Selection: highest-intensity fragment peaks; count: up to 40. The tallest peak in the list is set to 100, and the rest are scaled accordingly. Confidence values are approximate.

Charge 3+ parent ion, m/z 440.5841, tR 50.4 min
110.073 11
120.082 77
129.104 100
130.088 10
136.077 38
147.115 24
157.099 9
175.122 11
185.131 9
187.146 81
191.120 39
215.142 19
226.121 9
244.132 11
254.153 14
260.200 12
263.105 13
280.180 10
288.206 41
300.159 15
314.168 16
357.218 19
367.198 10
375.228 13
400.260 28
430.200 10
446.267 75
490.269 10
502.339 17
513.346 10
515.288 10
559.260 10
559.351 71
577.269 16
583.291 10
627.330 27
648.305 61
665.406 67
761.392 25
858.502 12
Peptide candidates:
#1 AFDKDAIIAS[+27.9949]LK, 0.90
Modified residues: formylation on S10
Elemental formula: C60H98N14O19
Monoisotopic mass: 1318.7133 Da
Error: +13.0 ppm
Explained intensity: 59%
Interpreted peaks: F immonium = 120.082, y1-H2O+ = 129.104, y1-NH3+ = 130.088, y1+ = 147.115, int AI = 185.131, a2+ = 191.120, int DK = 244.132, y2+ = 260.200, int FD = 263.105, y5++ = 280.180, int DAI = 300.159, y3-H2O+ = 357.218, y3+ = 375.228, int DKDA = 430.200, y4+ = 446.267, b5-H2O+ = 559.260, y5+ = 559.351, b5+ = 577.269, b6+ = 648.305, b7+ = 761.392, y8+ = 858.502

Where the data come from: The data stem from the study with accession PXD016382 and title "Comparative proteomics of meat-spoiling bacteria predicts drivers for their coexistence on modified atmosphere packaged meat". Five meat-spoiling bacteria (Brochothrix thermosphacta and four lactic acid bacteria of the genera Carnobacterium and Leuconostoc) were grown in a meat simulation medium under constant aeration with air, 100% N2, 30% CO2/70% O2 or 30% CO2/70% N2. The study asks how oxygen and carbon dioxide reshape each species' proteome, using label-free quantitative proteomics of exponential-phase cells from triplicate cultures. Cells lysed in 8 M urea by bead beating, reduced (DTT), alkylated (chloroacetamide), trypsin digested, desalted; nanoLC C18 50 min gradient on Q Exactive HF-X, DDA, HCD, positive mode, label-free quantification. Digestion enzyme: trypsin. The spectra come from Q Exactive HF-X, and fragmentation was by HCD.